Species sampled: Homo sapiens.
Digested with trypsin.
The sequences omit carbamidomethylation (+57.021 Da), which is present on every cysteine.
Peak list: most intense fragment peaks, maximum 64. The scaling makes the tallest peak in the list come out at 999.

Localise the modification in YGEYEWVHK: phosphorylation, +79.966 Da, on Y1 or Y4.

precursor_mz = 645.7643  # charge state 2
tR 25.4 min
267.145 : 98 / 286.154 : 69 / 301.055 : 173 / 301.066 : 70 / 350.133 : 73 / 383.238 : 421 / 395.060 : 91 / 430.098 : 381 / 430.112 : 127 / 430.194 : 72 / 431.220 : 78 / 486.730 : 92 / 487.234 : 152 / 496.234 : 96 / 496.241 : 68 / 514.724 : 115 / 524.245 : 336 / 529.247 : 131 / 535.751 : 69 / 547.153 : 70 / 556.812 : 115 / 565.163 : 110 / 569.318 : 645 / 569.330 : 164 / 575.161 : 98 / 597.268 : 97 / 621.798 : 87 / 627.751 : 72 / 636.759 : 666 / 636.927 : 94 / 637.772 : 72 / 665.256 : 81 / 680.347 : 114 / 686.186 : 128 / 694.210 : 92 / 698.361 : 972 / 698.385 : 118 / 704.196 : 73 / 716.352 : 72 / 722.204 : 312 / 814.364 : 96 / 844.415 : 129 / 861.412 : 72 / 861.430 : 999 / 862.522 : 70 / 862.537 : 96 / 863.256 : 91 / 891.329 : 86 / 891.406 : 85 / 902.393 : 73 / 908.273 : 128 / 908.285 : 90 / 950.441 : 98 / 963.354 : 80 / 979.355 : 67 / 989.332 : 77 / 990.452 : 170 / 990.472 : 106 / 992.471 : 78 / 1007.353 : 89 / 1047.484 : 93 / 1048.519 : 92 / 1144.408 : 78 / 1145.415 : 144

Modified at Y1: Y(+79.97)GEYEWVHK. The site that agrees with b3 at 430.098, y8(2+) at 524.245 and y6 at 861.430 is Y1 and not Y4.

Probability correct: 99%
Peaks accounted for:
ion	m/z
y2-17	267.15
int. WV	286.15
b2	301.06
int. GEY	350.13
y3	383.24
b3	430.10
y6(2+)	431.22
y7-18(2+)	486.73
y8(2+)	524.25
y4	569.32
precursor-18(2+)	636.76
y5-18	680.35
a5	694.21
y5	698.36
b5-18	704.20
b5	722.20
y6	861.43
b6	908.29
a7	979.36
b7-18	989.33
y7	990.47
b7	1007.35
y8	1047.48
b8	1144.41